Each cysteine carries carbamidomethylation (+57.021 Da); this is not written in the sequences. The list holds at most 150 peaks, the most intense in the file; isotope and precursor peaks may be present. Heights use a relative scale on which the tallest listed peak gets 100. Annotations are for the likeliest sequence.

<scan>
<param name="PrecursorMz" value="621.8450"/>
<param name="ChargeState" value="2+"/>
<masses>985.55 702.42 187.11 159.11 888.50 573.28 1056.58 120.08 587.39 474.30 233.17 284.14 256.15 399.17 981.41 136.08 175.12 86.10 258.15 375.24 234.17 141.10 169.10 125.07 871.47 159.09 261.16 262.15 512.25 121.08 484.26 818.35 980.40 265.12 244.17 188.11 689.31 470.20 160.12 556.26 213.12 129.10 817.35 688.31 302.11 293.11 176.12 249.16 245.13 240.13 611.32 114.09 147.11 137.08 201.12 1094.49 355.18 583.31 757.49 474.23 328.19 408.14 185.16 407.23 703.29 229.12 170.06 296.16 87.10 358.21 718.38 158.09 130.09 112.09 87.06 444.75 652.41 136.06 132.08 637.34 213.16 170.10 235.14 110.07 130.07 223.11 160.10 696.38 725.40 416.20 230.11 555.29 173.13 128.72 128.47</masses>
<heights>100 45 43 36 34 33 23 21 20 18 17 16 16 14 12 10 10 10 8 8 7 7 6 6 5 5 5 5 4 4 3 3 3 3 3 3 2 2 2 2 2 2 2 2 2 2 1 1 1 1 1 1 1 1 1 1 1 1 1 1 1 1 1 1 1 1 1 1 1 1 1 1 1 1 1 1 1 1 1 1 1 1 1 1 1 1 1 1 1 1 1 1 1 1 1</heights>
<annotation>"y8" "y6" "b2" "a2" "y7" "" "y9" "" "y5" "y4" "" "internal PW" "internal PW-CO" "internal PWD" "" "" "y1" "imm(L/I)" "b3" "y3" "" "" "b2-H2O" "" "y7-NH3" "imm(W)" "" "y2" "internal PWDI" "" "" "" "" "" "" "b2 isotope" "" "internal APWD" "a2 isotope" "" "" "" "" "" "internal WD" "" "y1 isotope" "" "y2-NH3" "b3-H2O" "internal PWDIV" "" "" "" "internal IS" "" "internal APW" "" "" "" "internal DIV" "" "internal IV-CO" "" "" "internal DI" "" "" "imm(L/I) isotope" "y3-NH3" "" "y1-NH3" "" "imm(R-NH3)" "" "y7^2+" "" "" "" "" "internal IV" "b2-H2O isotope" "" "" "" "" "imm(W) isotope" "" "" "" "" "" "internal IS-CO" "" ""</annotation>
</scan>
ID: SVAPWDIVISR [99%]
PTMs: none
Monoisotopic mass: 1241.6768 Da
Cleavages seen: 9 of 10
Source protein: Eukaryotic translation initiation factor 3 subunit D (SMACR_00329, A0A8S9A703)
Protein positions: 291-301
Species: Sordaria macrospora
Observed mass: 1241.675 Da
Residues whose order the peaks leave open: S1-V2

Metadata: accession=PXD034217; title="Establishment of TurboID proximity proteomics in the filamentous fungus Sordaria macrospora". The material is from Sordaria macrospora. Experimental condition: material: mycelium; medium: Sordaria Westergaard's medium with 50 nM biotin and 40 mg/L arginine; time: 4 days growth; treatment: biotin boost 10 µM, 30 min; extract: biotin affinity purification (Strep-Tactin). The peptides come from proteins digested with trypsin. Run on Q Exactive HF. Multiply charged fragments may be listed at their singly charged m/z, since the data were charge-deconvoluted.